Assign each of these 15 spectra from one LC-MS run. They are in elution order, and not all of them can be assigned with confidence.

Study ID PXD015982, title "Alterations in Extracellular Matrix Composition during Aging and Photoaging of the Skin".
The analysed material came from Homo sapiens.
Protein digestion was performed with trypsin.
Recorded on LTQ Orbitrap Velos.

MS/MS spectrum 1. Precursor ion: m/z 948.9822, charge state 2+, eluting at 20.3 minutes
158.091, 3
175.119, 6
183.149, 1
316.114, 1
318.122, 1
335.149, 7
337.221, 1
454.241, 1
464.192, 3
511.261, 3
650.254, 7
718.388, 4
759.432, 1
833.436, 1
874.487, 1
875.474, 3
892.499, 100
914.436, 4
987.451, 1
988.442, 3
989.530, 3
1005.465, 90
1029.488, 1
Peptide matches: not identified

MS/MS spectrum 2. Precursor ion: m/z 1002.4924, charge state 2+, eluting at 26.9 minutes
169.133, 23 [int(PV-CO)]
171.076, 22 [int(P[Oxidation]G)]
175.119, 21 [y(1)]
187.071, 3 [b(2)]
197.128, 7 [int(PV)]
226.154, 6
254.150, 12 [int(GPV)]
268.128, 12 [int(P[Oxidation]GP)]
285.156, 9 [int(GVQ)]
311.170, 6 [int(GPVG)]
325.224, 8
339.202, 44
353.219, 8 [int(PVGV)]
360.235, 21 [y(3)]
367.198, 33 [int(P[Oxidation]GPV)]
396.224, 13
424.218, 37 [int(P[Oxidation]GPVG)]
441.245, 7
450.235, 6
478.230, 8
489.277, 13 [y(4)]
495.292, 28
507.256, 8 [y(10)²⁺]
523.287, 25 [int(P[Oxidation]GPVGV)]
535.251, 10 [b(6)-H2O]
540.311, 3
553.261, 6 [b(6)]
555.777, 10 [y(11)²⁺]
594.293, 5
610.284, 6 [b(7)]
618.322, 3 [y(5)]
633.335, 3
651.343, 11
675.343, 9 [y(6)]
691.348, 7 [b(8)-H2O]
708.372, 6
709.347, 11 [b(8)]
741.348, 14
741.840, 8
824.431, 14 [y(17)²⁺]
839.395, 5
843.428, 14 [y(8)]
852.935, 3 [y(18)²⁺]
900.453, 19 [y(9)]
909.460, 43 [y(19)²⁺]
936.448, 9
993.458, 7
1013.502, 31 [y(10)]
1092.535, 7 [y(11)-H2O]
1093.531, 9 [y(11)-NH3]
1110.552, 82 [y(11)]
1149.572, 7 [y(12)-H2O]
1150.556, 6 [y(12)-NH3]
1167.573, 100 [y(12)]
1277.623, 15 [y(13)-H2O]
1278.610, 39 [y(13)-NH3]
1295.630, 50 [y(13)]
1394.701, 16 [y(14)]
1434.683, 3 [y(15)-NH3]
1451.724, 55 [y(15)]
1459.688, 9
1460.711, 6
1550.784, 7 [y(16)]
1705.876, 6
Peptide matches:
#1 GEP[Oxidation]GPVGVQGPP[Oxidation]GPAGEEGKR | moderate, 75%
#2 anything else | very weak, 25%

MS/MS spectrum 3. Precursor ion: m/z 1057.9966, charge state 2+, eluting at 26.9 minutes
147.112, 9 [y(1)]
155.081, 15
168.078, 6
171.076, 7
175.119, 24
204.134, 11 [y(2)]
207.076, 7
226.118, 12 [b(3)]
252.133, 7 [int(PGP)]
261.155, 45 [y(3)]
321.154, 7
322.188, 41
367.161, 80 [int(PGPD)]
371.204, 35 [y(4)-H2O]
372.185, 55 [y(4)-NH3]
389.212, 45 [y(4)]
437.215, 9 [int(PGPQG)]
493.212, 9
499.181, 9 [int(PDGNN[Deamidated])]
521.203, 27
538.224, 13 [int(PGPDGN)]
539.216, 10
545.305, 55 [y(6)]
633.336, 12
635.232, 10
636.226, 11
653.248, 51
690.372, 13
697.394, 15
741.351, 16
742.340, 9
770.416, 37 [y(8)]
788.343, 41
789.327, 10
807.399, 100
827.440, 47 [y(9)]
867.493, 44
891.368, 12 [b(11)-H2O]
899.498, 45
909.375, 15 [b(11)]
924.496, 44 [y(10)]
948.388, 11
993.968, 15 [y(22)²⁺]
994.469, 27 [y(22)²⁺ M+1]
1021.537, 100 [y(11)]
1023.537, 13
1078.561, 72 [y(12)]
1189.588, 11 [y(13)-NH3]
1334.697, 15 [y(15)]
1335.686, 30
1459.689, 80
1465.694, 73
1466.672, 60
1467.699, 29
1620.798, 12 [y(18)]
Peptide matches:
#1 GAPGPDGNN[Deamidated]GAQGPPGPQGVQGGK | moderate, 80%
#2 GAPGPDGN[Deamidated]NGAQGPPGPQGVQGGK | very weak, 15%
Taxon: Homo sapiens

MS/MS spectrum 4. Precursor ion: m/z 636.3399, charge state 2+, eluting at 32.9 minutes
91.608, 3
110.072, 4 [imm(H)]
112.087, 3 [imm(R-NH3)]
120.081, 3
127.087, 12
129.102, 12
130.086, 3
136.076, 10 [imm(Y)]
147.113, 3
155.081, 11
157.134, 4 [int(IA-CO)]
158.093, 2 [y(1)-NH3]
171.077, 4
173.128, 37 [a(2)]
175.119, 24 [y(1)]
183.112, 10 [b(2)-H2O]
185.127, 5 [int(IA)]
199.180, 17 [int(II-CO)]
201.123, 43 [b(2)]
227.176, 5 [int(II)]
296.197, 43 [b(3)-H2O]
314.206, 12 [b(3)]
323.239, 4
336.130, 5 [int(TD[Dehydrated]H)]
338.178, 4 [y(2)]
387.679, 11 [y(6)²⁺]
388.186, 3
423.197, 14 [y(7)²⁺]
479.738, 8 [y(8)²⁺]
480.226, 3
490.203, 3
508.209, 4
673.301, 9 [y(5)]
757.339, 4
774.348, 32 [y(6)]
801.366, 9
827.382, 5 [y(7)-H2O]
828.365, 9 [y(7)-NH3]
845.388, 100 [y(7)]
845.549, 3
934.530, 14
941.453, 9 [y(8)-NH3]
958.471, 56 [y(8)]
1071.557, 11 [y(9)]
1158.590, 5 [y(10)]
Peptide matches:
#1 LSIIATD[Dehydrated]HTYR | moderate, 70%
#2 LSIIATDHT[Dehydrated]YR | very weak, 20%
#3 anything else | very weak, 10%
Taxon: Homo sapiens

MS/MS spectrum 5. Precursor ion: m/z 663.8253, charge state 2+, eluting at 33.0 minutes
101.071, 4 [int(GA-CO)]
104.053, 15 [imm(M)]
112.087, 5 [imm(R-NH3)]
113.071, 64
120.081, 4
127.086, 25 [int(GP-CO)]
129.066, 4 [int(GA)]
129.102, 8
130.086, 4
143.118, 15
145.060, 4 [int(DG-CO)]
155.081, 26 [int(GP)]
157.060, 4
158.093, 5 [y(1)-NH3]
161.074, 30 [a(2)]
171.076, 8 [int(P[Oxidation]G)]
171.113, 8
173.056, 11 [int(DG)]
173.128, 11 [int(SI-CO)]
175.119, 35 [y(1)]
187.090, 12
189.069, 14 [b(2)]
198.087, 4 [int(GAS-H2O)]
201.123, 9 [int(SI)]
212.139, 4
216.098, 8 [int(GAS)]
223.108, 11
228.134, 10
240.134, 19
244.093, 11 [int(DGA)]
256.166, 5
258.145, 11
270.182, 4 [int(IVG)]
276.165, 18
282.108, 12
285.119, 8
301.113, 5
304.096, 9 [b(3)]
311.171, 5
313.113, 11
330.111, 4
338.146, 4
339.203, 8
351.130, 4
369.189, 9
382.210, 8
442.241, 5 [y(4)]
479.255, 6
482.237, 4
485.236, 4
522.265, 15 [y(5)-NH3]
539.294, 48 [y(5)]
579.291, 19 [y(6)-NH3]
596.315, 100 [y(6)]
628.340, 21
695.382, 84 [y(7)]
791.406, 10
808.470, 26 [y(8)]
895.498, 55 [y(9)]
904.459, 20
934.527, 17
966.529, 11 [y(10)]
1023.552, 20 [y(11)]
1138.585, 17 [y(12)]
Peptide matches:
#1 GMDGASIVGPP[Oxidation]GPR | moderate, 70%
#2 anything else | very weak, 30%

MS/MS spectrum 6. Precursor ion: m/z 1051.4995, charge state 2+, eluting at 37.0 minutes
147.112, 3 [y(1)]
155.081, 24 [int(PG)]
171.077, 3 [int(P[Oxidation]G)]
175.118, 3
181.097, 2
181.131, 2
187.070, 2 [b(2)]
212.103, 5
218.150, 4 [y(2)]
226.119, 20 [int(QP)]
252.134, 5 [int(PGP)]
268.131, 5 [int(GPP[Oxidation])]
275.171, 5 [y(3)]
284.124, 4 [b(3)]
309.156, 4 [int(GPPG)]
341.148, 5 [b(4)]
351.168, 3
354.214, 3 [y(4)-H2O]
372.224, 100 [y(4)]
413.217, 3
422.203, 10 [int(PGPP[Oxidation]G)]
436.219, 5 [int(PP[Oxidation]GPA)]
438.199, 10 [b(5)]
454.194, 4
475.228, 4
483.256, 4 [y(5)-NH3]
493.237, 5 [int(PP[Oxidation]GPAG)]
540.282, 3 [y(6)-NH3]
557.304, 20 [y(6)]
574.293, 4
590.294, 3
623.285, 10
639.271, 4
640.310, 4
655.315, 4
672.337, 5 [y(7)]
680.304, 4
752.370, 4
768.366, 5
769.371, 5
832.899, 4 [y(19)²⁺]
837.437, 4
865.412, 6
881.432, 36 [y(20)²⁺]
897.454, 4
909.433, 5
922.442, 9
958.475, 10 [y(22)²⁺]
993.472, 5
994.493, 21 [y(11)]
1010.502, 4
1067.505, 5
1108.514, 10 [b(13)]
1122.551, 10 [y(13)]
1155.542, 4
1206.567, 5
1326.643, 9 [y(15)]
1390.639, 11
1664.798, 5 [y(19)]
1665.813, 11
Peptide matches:
#1 GEPGPP[Oxidation]GPAGFAGPPGADGQPGAK | moderate, 70%
#2 anything else | very weak, 30%

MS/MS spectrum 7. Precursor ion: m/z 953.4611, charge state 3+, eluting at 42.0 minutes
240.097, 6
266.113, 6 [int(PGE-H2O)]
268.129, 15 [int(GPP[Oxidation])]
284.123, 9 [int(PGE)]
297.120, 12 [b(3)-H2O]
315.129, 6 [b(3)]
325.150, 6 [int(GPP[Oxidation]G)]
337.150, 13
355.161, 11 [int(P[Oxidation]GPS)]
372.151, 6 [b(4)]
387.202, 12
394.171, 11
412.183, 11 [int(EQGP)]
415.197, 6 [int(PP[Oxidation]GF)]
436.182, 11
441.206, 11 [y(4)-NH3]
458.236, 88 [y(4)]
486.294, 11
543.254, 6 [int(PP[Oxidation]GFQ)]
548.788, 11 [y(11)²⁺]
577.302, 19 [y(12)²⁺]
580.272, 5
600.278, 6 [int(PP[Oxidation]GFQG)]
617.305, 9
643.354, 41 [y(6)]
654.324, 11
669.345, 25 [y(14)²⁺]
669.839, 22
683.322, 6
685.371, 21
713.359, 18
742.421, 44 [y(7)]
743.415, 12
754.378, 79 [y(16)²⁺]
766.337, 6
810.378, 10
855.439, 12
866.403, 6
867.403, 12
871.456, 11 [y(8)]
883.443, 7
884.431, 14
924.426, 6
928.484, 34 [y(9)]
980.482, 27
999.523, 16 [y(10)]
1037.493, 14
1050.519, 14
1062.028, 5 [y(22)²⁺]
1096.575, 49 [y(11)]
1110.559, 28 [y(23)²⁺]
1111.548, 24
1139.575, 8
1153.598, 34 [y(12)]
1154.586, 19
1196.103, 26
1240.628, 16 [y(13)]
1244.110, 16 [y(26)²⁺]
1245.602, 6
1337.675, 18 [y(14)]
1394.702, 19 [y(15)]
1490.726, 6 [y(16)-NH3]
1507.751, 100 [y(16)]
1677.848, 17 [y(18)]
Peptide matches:
#1 GEQGPP[Oxidation]GPP[Oxidation]GFQGLP[Oxidation]GPSGPAGEVGKPGER | moderate, 70%
#2 anything else | very weak, 30%

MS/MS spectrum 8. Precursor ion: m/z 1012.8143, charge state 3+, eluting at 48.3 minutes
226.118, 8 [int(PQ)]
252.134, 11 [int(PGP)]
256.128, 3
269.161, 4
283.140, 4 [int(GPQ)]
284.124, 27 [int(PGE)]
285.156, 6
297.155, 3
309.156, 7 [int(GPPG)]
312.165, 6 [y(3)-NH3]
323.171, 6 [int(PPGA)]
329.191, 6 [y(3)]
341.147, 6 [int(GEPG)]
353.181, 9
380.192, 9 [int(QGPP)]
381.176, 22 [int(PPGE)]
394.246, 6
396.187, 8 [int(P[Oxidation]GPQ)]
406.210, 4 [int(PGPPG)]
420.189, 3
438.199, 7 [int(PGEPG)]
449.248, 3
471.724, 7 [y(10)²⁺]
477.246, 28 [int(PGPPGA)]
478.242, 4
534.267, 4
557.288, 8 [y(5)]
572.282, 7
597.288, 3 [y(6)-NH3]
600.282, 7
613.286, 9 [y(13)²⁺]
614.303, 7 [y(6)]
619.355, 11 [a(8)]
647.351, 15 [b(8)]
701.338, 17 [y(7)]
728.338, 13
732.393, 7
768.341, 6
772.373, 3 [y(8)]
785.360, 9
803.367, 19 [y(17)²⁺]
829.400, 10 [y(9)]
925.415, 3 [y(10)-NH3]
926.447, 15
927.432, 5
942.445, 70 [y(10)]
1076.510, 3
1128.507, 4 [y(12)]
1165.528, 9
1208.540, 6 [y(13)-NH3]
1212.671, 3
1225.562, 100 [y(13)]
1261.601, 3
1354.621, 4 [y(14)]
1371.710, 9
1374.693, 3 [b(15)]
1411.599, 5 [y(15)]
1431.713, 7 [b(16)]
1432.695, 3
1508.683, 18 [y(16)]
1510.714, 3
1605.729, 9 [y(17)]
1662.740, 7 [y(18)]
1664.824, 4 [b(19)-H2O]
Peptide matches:
#1 GLPGPPGAP[Oxidation]GPQGFQGPPGEPGEP[Oxidation]GASGPMGPR | very weak, 30%
#2 anything else | moderate, 70%

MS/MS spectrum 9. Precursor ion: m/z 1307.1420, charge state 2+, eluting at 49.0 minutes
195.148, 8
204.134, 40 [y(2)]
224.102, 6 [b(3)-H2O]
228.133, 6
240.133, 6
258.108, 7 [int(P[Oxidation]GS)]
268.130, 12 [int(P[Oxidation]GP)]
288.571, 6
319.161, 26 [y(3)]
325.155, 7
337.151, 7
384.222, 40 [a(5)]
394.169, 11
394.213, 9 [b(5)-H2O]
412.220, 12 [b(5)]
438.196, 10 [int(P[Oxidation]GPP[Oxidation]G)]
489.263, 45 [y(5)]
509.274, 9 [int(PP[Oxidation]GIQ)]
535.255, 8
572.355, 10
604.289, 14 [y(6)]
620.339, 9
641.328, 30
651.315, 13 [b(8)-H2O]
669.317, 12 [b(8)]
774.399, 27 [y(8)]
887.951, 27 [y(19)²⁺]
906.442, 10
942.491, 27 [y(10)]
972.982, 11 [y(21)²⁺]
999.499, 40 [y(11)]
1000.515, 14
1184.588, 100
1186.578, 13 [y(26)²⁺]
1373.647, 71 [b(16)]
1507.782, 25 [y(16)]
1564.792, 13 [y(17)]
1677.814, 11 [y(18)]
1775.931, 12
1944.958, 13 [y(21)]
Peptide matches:
#1 GPSGLP[Oxidation]GSP[Oxidation]GPP[Oxidation]GPP[Oxidation]GIQGPAGLDGLDGK | moderate, 65%
#2 anything else | very weak, 35%

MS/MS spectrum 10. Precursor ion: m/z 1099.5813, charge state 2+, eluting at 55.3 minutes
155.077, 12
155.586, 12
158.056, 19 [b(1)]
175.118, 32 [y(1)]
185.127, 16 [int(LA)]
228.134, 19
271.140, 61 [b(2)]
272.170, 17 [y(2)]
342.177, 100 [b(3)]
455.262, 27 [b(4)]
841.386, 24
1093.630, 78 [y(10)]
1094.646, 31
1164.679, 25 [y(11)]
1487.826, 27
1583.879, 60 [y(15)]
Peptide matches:
#1 [Carbamyl]-NLALC[Carbamidomethyl]PANHAPLQEAAVIPR | weak, 40%
#2 anything else | weak, 60%

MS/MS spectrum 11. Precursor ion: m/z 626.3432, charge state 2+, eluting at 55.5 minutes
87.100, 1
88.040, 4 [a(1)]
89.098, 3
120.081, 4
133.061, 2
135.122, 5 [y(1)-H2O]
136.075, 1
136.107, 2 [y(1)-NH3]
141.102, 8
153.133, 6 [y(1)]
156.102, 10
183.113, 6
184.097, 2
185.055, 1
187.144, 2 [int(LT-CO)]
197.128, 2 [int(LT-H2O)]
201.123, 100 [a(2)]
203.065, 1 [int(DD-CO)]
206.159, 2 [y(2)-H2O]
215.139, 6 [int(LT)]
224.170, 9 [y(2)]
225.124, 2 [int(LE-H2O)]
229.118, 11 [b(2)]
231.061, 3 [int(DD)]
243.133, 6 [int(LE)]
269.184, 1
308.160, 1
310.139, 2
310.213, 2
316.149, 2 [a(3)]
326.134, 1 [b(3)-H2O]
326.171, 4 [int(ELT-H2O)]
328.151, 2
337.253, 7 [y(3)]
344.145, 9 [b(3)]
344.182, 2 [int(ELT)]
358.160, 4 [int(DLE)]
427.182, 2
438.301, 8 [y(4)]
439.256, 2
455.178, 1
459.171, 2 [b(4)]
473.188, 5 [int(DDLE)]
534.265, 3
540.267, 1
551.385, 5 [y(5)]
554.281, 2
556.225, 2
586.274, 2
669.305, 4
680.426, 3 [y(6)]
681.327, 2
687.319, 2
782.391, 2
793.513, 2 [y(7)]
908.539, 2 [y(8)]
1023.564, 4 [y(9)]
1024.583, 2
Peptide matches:
#1 DIDDLELTLAK[Label:13C(6)] | very strong, 99%
Theoretical neutral mass: 1250.6701 Da; Bond coverage: 9 of 10

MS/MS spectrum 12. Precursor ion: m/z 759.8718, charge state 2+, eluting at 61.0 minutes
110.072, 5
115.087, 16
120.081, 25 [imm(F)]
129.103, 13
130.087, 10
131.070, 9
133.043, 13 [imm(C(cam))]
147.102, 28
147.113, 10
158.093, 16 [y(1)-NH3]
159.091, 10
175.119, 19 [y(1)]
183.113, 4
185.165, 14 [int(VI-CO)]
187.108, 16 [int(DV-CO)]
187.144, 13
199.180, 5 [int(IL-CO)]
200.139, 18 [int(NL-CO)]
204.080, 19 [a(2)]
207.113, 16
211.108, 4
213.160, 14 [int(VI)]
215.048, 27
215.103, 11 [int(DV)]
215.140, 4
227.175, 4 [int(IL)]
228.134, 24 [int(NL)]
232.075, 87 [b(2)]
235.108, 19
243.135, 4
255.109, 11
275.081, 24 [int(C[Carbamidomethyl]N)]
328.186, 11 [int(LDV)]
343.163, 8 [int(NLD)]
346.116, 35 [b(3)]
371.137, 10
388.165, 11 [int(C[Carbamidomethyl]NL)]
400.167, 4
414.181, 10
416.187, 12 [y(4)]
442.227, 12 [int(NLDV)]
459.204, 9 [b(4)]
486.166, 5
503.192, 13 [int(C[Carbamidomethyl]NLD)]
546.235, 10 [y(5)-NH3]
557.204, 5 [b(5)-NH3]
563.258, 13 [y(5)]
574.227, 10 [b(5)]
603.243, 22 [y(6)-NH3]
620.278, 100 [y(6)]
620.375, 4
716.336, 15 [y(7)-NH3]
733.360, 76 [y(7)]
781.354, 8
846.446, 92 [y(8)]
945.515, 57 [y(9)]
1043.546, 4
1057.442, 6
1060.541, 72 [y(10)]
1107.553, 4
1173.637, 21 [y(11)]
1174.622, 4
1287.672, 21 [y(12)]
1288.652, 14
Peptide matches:
#1 AC[Carbamidomethyl]NLDVILGFD[Dehydrated]GSR | moderate, 65%
#2 AC[Carbamidomethyl]NLDVILGFDGS[Dehydrated]R | very weak, 20%
Taxon: Homo sapiens

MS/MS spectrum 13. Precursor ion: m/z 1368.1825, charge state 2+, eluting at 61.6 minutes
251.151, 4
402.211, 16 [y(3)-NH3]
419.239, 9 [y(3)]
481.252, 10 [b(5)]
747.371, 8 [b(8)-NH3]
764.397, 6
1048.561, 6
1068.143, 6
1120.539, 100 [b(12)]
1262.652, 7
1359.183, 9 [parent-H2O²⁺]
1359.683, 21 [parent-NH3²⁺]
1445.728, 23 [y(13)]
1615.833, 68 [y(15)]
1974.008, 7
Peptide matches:
#1 GPP[Oxidation]GRP[Oxidation]GLP[Oxidation]GADGLP[Oxidation]GPPGTM[Oxidation]LMLPFR | very weak, 20%
#2 GP[Oxidation]PGRP[Oxidation]GLP[Oxidation]GADGLP[Oxidation]GPP[Oxidation]GTMLMLPFR | very weak, 15%
#3 anything else | moderate, 65%

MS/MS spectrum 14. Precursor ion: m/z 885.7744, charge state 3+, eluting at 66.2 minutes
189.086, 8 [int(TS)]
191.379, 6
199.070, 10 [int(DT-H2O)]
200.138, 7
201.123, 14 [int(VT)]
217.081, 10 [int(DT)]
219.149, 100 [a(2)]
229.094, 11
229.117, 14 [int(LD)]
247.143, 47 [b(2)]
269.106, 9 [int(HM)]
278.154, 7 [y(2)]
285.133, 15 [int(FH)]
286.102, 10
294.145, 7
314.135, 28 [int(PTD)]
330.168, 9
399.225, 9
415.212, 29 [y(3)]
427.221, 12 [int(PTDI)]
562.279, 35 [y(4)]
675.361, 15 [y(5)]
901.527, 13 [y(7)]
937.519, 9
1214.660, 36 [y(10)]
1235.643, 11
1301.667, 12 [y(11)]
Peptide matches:
#1 FVLDTSESVTM[Oxidation]QSPTDILLFHMK | strong, 90%
Theoretical neutral mass: 2654.2972 Da; Bond coverage: 8 of 22; Taxon: Homo sapiens; Cleavage: one end was not made by the enzyme

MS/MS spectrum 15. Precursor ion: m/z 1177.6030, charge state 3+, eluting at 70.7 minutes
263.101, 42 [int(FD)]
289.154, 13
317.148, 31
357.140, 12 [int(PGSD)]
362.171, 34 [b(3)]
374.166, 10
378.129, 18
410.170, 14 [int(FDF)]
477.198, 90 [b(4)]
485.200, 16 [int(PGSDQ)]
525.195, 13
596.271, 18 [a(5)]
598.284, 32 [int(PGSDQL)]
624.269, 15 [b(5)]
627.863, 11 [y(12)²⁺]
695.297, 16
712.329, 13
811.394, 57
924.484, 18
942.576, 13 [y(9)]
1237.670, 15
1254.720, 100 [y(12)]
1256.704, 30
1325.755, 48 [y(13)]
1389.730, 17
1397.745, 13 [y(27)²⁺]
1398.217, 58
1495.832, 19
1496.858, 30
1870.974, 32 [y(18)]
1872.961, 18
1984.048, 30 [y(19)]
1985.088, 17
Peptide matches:
#1 DVFDFIPGSDQLNVISC[Carbamidomethyl]QGLAPSQGRP[Oxidation]GLSLVK | very weak, 35%
#2 anything else | moderate, 65%